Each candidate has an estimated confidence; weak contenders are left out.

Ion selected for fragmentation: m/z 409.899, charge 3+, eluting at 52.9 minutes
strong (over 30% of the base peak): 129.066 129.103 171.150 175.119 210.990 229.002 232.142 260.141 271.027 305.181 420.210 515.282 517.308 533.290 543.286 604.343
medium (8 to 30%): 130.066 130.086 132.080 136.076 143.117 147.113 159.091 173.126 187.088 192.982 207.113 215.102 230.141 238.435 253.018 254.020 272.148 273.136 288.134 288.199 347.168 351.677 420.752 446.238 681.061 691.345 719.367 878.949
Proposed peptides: {"VVPGGKFPVDGR": "firm, 99%"}
PTMs: none
Matched intensity: 22%
Observed mass: 1226.675 Da
Fragment assignments:
- y5+, 543.29
- a2+, 171.15
- y1+, 175.12
- y2+, 232.14
- y10++, 515.28
- y5++, 272.15
- y4+, 446.24
- y3+, 347.17

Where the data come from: Biological source: Mus musculus. Protein cleavage by trypsin. Measured on Orbitrap Exploris 480 (HCD).